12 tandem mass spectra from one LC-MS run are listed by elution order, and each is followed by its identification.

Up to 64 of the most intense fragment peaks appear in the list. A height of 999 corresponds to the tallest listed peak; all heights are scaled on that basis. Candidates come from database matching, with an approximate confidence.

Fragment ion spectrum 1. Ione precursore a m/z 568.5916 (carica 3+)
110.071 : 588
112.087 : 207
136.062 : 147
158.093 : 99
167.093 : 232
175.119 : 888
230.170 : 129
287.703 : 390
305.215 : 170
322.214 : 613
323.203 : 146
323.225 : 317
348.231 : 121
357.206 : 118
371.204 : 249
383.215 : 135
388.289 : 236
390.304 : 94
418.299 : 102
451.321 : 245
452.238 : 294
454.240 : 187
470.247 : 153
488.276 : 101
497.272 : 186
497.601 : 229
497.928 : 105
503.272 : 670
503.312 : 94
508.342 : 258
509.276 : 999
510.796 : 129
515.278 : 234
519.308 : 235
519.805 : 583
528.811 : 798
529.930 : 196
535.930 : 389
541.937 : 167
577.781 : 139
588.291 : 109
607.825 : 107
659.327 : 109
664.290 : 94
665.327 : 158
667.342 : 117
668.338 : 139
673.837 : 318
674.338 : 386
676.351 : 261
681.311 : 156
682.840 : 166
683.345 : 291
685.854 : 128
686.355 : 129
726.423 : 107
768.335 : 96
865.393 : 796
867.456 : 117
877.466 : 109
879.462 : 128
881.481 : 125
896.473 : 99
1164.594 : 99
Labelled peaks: Imm-H (110.071); Imm-R-NH3 (112.087); y1-NH3 (158.093); y1 (175.119); b2++ (287.703); whole tag (305.215); b3-H3PO4++ (322.214); b3++ (371.204); y3 (383.215); a1 (390.304); b1 (418.299); y4-H3PO4 (452.238); b5-H2O++ (454.240); parent-H3PO4+++ (535.930); b7++ (577.781); y6-H3PO4 (681.311); y7-H3PO4 (768.335); y8-H3PO4 (865.393)
Interpretation: [+304.2071]-LRS[+79.9663]PSNDS[+79.9663]AHR (0.95); or [+304.2071]-LRS[+79.9663]PS[+79.9663]NDSAHR (0.05)
Bond coverage: 6 of 10

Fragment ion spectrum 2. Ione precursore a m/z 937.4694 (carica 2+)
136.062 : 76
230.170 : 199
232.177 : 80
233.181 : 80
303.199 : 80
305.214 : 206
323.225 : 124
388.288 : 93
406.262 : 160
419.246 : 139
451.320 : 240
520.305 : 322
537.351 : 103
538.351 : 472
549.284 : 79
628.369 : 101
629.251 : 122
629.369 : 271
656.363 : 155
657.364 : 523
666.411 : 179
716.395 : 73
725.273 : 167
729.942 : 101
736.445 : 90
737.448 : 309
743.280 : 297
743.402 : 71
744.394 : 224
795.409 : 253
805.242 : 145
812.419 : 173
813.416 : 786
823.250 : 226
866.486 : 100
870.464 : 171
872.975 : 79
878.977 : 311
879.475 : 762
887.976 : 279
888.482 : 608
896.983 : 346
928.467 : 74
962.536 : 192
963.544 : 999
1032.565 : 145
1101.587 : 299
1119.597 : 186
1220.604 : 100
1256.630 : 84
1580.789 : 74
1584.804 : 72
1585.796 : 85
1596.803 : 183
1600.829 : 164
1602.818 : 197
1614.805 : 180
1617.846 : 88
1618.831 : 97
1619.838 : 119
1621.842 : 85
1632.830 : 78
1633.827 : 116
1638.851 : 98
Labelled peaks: whole tag (305.214); b1 (406.262); y1 (451.320); b2 (520.305); y2 (538.351); a3 (629.369); b3 (657.364); y3 (666.411); y4 (737.448); b4 (744.394); b5-H3PO4 (813.416); y5 (866.486); parent-H3PO4++ (888.482); parent-H2O++ (928.467); y6 (963.544); y7-H3PO4 (1032.565); y8-H3PO4 (1119.597)
Interpretation: [+304.2071]-TNHSS[+79.9663]PEAQSK[+304.2071] (0.99)
Bond coverage: 10 of 10

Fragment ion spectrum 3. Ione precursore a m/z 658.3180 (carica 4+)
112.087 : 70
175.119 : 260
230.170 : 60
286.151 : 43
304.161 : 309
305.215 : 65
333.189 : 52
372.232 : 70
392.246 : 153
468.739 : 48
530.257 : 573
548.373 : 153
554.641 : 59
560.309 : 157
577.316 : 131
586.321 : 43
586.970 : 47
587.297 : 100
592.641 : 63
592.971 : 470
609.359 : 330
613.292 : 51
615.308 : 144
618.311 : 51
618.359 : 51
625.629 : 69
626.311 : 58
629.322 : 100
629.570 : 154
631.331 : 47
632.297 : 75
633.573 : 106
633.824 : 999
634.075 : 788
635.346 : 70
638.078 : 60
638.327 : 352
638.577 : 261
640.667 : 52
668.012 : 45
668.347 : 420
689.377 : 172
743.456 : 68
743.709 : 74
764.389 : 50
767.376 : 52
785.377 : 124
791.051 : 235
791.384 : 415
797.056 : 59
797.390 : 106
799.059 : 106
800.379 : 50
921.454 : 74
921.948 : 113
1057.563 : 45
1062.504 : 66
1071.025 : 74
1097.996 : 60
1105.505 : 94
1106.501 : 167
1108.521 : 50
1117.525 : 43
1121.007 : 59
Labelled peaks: Imm-R-NH3 (112.087); y1 (175.119); y2-H2O (286.151); y2 (304.161); whole tag (305.215); b1 (392.246); y4 (530.257); y5-H3PO4 (613.292); b8++ (632.297); parent-H3PO4++++ (633.824); parent-H3PO4++++ 13C (634.075); y8-H3PO4++ (635.346); b11+++ (640.667); b4 (689.377); y10-H3PO4++ (764.389); y15-H3PO4++ (1071.025); b7-NH3 (1117.525)
Interpretation: [+304.2071]-SPAEC[+57.0215]REEHSK[+304.2071]T[+79.9663]PEER (0.90); or [+304.2071]-SPAEC[+57.0215]REEHS[+79.9663]K[+304.2071]TPEER (0.05)
Bond coverage: 7 of 15

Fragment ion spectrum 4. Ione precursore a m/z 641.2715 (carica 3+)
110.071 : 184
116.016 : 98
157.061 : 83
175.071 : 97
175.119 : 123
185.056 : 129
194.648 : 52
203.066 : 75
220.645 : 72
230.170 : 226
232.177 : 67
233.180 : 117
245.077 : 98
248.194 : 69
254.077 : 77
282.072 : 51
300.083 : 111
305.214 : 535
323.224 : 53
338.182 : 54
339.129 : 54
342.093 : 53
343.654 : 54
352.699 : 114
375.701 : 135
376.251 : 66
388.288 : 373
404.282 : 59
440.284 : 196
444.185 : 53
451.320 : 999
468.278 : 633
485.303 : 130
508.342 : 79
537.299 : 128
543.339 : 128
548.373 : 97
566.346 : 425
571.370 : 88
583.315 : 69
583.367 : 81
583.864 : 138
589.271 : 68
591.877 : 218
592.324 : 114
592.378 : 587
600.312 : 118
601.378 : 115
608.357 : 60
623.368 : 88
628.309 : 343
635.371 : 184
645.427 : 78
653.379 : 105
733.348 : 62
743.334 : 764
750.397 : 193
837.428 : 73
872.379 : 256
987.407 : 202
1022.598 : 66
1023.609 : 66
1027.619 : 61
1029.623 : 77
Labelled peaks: DS-CO internal (175.071); DS-H2O internal (185.056); DS internal (203.066); DE internal (245.077); whole tag (305.214); y4-H3PO4++ (375.701); a1 (440.284); y1 (451.320); b1 (468.278); y2 (566.346); a2 (600.312); b2 (628.309); y3-H3PO4 (635.371); y3 (733.348); b3 (743.334); y4-H3PO4 (750.397); y5-H3PO4 (837.428); b4 (872.379); b5 (987.407)
Interpretation: [+304.2071]-YC[+57.0215]DEDSDS[+79.9663]DK[+304.2071] (0.95)
Bond coverage: 8 of 9

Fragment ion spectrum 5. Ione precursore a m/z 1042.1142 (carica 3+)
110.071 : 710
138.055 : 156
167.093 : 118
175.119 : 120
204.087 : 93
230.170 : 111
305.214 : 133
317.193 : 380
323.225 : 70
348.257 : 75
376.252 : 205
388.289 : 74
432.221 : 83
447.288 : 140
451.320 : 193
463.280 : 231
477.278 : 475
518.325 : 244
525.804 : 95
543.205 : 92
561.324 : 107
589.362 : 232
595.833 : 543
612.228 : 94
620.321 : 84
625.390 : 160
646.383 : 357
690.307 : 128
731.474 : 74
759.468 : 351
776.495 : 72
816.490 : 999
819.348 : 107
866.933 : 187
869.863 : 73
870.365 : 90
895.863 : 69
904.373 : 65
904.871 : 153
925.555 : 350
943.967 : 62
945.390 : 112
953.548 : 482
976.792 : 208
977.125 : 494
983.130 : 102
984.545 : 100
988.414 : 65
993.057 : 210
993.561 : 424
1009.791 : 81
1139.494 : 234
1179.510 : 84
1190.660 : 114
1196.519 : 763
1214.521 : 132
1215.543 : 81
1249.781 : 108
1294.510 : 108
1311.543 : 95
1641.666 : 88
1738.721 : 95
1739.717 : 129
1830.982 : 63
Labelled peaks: Imm-H (110.071); y1 (175.119); whole tag (305.214); y3 (317.193); a1 (348.257); b1 (376.252); y4 (432.221); b2 (447.288); b8++ (477.278); b3 (518.325); b9++ (525.804); PGGSED internal (543.205); b10++ (561.324); b4 (589.362); b11-H3PO4++ (595.833); b5 (646.383); y6 (690.307); a6 (731.474); b6 (759.468); b7 (816.490); y7 (819.348); b17-H3PO4++ (866.933); y18-H3PO4++ (869.863); y18-H3PO4++ 13C (870.365); a8 (925.555); b19-H3PO4++ (943.967); y9-H3PO4 (945.390); b8 (953.548); y11-H3PO4 (1139.494); b11-H3PO4 (1190.660); y12-H3PO4 (1196.519); y13-H3PO4 (1311.543); y17-H3PO4 (1641.666); y18-H3PO4 (1738.721); y18-H3PO4 13C (1739.717)
Interpretation: [+304.2071]-AAAAGLGHPAS[+79.9663]PGGSEDGPPGS[+79.9663]EEEDAAR (0.99)
Bond coverage: 15 of 28

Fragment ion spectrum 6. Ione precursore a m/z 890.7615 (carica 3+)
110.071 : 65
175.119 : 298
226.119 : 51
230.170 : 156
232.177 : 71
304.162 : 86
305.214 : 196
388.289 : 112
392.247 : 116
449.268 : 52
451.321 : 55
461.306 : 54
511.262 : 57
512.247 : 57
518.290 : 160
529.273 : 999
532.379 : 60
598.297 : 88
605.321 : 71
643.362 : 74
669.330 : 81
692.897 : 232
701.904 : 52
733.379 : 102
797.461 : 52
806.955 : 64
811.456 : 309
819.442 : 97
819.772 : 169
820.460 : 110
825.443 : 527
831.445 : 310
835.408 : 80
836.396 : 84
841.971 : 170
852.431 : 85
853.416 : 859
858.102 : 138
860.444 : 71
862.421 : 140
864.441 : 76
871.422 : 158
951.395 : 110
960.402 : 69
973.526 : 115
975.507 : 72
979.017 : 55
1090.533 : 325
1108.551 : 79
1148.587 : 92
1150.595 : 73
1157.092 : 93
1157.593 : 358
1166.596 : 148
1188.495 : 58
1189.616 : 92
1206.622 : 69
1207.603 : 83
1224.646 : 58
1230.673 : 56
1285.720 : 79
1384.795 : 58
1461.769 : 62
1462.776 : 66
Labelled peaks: y1 (175.119); PQ internal (226.119); y2 (304.162); whole tag (305.214); b1 (392.247); b2 (449.268); y4-H2O (511.262); y4-NH3 (512.247); b3-H3PO4 (518.290); y4 (529.273); VK[+304.2071] internal (532.379); y5-H3PO4 (598.297); b4-H3PO4 (605.321); y9-H3PO4++ (643.362); y6-H3PO4 (669.330); y10-H3PO4++ (692.897); b5-H3PO4 (733.379); y12-H3PO4++ (806.955); b10-H3PO4++ (811.456); y8-H3PO4 (853.416); parent-H3PO4+++ (858.102); b10++ (860.444); b6-H3PO4 (862.421); y8 (951.395); b6 (960.402); b7-H3PO4 (975.507); b8-H3PO4 (1090.533); y9-H3PO4 (1285.720); y10-H3PO4 (1384.795)
Interpretation: [+304.2071]-SGS[+79.9663]SQELDVK[+304.2071]PSAS[+79.9663]PQER (0.90); or [+304.2071]-SGSS[+79.9663]QELDVK[+304.2071]PSAS[+79.9663]PQER (0.05)
Bond coverage: 7 of 17

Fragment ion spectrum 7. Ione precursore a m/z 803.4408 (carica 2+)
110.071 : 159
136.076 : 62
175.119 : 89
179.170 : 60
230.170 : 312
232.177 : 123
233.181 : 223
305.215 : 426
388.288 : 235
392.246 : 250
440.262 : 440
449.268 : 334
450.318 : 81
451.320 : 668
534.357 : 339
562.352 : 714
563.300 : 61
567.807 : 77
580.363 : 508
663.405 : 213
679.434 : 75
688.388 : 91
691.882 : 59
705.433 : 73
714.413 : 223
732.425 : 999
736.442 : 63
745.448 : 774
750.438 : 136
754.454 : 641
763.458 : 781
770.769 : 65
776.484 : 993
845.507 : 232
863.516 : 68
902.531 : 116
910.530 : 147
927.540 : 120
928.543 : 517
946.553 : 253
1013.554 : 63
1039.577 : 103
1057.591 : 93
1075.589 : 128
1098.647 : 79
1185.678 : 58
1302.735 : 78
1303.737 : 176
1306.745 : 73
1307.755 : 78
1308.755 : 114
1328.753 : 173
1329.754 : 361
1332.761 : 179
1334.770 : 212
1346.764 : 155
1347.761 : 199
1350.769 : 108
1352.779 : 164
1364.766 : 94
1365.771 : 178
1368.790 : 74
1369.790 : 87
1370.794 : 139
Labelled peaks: whole tag (305.215); b1 (392.246); b2 (449.268); y1 (451.320); a3 (534.357); b3 (562.352); y2 (580.363); b4 (663.405); y3 (679.434); b5-H3PO4 (732.425); parent-H3PO4++ (754.454); y4 (776.484); y5-H3PO4 (845.507); b7-H3PO4 (928.543); y6-H3PO4 (946.553); b8-H3PO4 (1057.591)
Interpretation: [+304.2071]-SGITS[+79.9663]PVEK[+304.2071] (0.98)
Bond coverage: 8 of 8

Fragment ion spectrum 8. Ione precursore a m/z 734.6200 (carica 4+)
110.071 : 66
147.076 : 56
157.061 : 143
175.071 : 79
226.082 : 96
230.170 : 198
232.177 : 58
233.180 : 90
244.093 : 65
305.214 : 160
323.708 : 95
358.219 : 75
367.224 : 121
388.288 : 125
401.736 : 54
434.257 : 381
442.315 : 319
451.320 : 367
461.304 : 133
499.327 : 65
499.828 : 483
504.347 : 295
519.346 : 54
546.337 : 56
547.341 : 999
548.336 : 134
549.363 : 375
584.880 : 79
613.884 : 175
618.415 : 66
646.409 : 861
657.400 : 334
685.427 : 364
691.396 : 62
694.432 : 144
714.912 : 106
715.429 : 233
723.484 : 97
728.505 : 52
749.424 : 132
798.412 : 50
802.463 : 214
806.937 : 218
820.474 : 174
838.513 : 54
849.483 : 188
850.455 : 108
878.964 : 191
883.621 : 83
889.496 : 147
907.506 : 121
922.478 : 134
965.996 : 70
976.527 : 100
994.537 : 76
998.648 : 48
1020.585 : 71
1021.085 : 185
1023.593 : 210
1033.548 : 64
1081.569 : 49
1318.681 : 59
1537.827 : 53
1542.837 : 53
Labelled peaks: SS-CO internal (147.076); SS-H2O internal (157.061); SS internal (175.071); whole tag (305.214); b1 (434.257); y2++ (442.315); y1 (451.320); y3++ (499.828); a2 (519.346); b2 (547.341); DK[+304.2071] internal (548.336); y4++ (549.363); y5++ (613.884); a3 (618.415); b3 (646.409); y6++ (657.400); y7++ (714.912); b4-H2O (715.429); y8-H3PO4++ (749.424); y8++ (798.412); b5-H2O (802.463); y9-H3PO4++ (806.937); b5 (820.474); y10-H3PO4++ (850.455); y11-H3PO4++ (878.964); y2 (883.621); b6-H2O (889.496); b6 (907.506); y12-H3PO4++ (922.478); y13-H3PO4++ (965.996); b7-H2O (976.527); b7 (994.537); y3 (998.648); b8 (1081.569)
Interpretation: [+304.2071]-ELVSSSSSGSDS[+79.9663]DSEVDK[+304.2071]K[+304.2071] (0.98)
Bond coverage: 15 of 18

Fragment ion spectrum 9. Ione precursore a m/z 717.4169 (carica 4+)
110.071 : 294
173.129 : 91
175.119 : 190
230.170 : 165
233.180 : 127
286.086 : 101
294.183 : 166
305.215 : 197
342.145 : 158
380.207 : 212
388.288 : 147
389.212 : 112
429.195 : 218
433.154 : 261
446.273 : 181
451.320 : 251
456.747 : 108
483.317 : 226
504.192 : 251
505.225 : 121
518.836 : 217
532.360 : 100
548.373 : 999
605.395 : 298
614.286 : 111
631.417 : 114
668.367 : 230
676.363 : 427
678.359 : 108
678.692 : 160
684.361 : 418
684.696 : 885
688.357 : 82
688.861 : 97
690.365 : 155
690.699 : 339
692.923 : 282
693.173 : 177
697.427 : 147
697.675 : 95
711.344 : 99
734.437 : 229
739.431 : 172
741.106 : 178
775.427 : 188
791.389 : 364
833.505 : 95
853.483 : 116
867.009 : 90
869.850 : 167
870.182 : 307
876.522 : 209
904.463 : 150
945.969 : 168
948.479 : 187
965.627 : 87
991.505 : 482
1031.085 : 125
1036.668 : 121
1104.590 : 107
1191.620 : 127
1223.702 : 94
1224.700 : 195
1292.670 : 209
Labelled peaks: whole tag (305.215); y1 (451.320); b3++ (483.317); b4++ (518.836); y4-H3PO4++ (532.360); y2 (548.373); parent-H3PO4++++ (692.923); parent-H3PO4++++ 13C (693.173); b8++ (739.431); b10++ (853.483); y10-H3PO4++ (867.009); b3 (965.627); b4 (1036.668)
Interpretation: [+304.2071]-K[+304.2071]VEAPETNIDK[+304.2071]T[+79.9663]PK[+304.2071] (0.99)
Bond coverage: 6 of 13

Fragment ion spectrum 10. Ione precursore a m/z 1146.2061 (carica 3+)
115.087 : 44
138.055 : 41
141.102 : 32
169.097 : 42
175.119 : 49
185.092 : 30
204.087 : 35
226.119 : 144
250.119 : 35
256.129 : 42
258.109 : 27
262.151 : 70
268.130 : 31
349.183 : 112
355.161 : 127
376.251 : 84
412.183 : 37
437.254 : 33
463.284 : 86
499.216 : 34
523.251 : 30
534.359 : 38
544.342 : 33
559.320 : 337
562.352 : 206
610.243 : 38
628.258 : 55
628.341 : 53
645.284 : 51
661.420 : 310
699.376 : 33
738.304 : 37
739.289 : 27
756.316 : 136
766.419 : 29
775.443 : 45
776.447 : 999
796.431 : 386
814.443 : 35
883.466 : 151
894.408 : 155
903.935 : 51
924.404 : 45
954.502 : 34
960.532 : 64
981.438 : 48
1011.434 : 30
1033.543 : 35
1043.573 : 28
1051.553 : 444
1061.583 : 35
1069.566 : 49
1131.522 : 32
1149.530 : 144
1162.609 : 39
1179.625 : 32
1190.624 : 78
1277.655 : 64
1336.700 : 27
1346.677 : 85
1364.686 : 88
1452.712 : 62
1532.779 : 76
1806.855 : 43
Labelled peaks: PA-CO internal (141.102); PA internal (169.097); y1 (175.119); PS internal (185.092); PQ internal (226.119); SPA internal (256.129); QE internal (258.109); y2 (262.151); y3 (349.183); PQE internal (355.161); b1 (376.251); PQEG internal (412.183); b2 (463.284); PQEGS internal (499.216); PAPQE internal (523.251); a3 (534.359); b3-H2O (544.342); y5 (559.320); b3 (562.352); PQEGSE internal (628.258); y6-H3PO4 (628.341); b4 (661.420); y7-H3PO4 (699.376); b5 (776.447); y8-H3PO4 (796.431); y9-H3PO4 (883.466); y8 (894.408); y18-H3PO4++ (903.935); y10-H3PO4 (954.502); b7 (960.532); y9 (981.438); b8-H2O (1043.573); y11-H3PO4 (1051.553); b8 (1061.583); y11-H2O (1131.522); y11 (1149.530); b9 (1190.624); b10 (1277.655); a11 (1336.700); b11-H2O (1346.677); b11 (1364.686); y15-H3PO4 (1452.712); b13 (1532.779); y18-H3PO4 (1806.855)
Interpretation: [+304.2071]-ASVVDPSTESSPAPQEGSEQPASPAS[+79.9663]PLSSR (0.99)
Bond coverage: 18 of 30

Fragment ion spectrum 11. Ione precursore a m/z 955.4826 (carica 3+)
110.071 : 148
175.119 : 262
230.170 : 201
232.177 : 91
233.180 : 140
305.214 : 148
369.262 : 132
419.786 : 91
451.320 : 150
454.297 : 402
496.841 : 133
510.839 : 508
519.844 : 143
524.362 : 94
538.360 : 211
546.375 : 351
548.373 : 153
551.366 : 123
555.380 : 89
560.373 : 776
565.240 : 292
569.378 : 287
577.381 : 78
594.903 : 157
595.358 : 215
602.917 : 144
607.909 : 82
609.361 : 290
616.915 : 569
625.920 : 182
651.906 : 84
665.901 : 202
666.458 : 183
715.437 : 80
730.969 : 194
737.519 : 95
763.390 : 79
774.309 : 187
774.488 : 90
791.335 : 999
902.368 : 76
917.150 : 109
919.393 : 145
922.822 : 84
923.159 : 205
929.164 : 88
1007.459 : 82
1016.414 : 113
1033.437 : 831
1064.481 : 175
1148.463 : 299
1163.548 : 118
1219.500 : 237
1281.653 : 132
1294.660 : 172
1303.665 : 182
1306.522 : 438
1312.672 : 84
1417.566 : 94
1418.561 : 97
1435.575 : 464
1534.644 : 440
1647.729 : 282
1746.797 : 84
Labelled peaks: y1 (175.119); whole tag (305.214); b1++ (369.262); b2++ (419.786); b3-H3PO4++ (454.297); b4-H3PO4++ (510.839); b5-H3PO4++ (560.373); y4 (565.240); b5++ (609.361); b6-H3PO4++ (616.915); b6++ (665.901); b7++ (715.437); b8-H3PO4++ (730.969); b1 (737.519); y6-NH3 (774.309); b9-H3PO4++ (774.488); y6 (791.335); y7-NH3 (902.368); y7 (919.393); parent-H3PO4+++ (922.822); parent-H3PO4+++ 13C (923.159); y8-NH3 (1016.414); y8 (1033.437); y9 (1148.463); y10 (1219.500); y11 (1306.522); y12-H2O (1417.566); y12-NH3 (1418.561); y12 (1435.575); y13 (1534.644); y14 (1647.729); y15 (1746.797)
Interpretation: [+304.2071]-K[+304.2071]TS[+79.9663]LVIVESADNQPETC[+57.0215]ER (0.98)
Bond coverage: 14 of 18

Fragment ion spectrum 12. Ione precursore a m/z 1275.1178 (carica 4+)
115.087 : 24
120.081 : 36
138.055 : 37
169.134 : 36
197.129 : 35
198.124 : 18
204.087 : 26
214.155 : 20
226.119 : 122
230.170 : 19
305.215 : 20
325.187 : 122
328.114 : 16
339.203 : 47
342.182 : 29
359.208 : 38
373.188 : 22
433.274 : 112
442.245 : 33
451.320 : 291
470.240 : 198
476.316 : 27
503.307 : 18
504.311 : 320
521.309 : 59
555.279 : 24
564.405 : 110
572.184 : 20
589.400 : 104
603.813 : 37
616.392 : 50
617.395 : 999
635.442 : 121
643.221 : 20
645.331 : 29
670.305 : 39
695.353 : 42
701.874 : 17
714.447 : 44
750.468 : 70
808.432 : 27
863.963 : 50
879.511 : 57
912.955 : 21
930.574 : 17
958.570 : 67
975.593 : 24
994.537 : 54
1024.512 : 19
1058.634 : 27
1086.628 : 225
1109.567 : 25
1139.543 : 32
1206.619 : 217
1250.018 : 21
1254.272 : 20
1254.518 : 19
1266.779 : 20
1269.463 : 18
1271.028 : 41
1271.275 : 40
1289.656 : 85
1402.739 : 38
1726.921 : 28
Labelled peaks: Imm-F (120.081); PV-CO internal (169.134); PV internal (197.129); QP-CO internal (198.124); QP internal (226.119); whole tag (305.215); PVQ internal (325.187); PDD internal (328.114); PQI internal (339.203); PPF internal (342.182); PFQ internal (373.188); b1 (433.274); y1 (451.320); PPFQ internal (470.240); a2 (476.316); b2 (504.311); PQITD internal (555.279); y2 (564.405); PDDED internal (572.184); a3 (589.400); y8++ (603.813); b3 (617.395); y3 (635.442); PDDEDA internal (643.221); y9-H3PO4++ (645.331); PQITDD internal (670.305); PPFQPQ internal (695.353); y10-H3PO4++ (701.874); b4 (714.447); y4 (750.468); y13-H3PO4++ (863.963); y5 (879.511); y13++ (912.955); a6 (930.574); b6 (958.570); y6 (994.537); a7 (1058.634); b7 (1086.628); y7 (1109.567); y8 (1206.619); y9-H3PO4 (1289.656); y10-H3PO4 (1402.739); y13-H3PO4 (1726.921)
Interpretation: [+304.2071]-QALPPFQPQITDDYGLDNFDTQFTSEPVQLT[+79.9663]PDDEDAIK[+304.2071] (0.90)
Bond coverage: 15 of 38

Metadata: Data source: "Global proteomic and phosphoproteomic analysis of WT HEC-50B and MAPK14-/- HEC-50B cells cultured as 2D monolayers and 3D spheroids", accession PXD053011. The specimen is from Homo sapiens. Sample conditions: strain: HEC-50B; material: cells; time: 12 days culture; extract: phosphopeptides (Fe-NTA enrichment); mixed conditions: wild type and MAPK14 knockout, 2D monolayer and 3D spheroid; fraction: 4. The protease here was trypsin. Fragmentation: HCD; instrument: Orbitrap Exploris 480.